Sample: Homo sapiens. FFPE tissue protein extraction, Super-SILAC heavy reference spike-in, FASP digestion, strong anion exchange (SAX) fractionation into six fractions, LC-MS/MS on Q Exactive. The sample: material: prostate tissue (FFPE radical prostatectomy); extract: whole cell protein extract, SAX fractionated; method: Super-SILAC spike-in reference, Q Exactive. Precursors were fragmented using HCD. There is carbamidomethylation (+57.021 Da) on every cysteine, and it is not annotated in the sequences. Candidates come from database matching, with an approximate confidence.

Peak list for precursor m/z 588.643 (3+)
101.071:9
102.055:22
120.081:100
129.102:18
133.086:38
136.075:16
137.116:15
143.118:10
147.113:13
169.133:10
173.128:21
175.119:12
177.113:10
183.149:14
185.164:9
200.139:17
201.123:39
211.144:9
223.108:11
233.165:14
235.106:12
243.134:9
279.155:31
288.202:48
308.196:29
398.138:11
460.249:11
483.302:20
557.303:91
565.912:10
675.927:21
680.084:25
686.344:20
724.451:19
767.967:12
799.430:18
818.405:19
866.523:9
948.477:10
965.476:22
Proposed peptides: {"SYM(ox)LPPLFLEPGDLR": "confident, 99%"}
Monoisotopic mass: 1762.8964 Da; Explained intensity: 58%; Cleavages seen: 8 of 14; Source protein: Cytochrome c oxidase subunit 2 (MT-CO2, P00403); Protein positions: 120-134; Taxon: Homo sapiens; Order taken from the database: S1-M3, L4-L7, G12-D13
Peak labels:
175.119,y1
288.202,y2
460.249,y4
557.303,y5
279.155,y5++
686.344,y6
799.430,y7
398.138,b3
818.405,b7
965.476,b8
223.108,a2
183.149,int. LP-CO
211.144,int. LP
243.134,int. LE
308.196,int. LPP
102.055,immonium E
120.081,immonium F
136.075,immonium Y